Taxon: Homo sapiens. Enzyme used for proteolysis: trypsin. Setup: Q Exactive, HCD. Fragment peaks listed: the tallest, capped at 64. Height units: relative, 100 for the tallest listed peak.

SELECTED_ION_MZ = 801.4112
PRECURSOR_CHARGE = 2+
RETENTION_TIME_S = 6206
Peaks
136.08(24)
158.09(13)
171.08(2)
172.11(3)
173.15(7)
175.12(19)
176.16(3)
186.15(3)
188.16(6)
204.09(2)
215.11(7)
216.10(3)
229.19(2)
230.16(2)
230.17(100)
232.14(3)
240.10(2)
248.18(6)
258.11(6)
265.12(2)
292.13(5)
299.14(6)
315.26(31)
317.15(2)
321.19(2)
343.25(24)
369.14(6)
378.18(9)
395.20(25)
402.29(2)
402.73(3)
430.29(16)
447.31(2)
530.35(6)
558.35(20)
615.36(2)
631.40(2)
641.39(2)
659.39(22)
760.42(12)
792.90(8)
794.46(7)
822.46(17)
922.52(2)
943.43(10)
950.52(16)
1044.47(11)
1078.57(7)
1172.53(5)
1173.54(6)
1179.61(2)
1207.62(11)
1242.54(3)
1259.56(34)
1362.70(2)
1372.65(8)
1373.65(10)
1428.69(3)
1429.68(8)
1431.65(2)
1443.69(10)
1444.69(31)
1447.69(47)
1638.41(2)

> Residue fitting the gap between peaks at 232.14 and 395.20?
They sit 163.06 apart, and that matches tyrosine (Y) (residue mass 163.06).

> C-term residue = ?
Arginine, R.

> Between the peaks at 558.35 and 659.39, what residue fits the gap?
Difference 101.04, in line with threonine (T) (residue mass 101.05).

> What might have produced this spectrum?
[TMT6plex]-ISQTYQQQ[Deamidated]YGR
Probability: 98%

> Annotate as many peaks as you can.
{"136.08": "imm. Y", "158.09": "y1-NH3", "175.12": "y1", "215.11": "y2-NH3", "216.10": "int. SQ", "230.17": "whole tag", "232.14": "y2", "258.11": "int. QQ[Deamidated]", "265.12": "int. TY", "292.13": "int. YQ", "299.14": "int. SQT-H2O", "315.26": "a1", "317.15": "int. SQT", "343.25": "b1", "378.18": "y3-NH3", "395.20": "y3", "402.29": "a2", "430.29": "b2", "530.35": "a3", "558.35": "b3", "631.40": "a4", "641.39": "b4-H2O", "659.39": "b4", "792.90": "parent-NH3(2+)", "794.46": "a5", "822.46": "b5", "922.52": "a6", "943.43": "y7", "950.52": "b6", "1044.47": "y8", "1078.57": "b7", "1172.53": "y9", "1173.54": "y9 M+1", "1179.61": "a8", "1207.62": "b8", "1242.54": "y10-NH3", "1259.56": "y10"}

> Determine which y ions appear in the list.
y1, y2, y3, y7, y8, y9 and y10.

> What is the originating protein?
Annexin A4 (ANXA4, P09525), residues 124 to 134.

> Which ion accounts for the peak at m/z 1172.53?
The peak at m/z 1172.53 is the ion y9, which here means the last 9 residues (QTYQQQYGR), charge 1+.

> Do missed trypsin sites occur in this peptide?
No missed sites.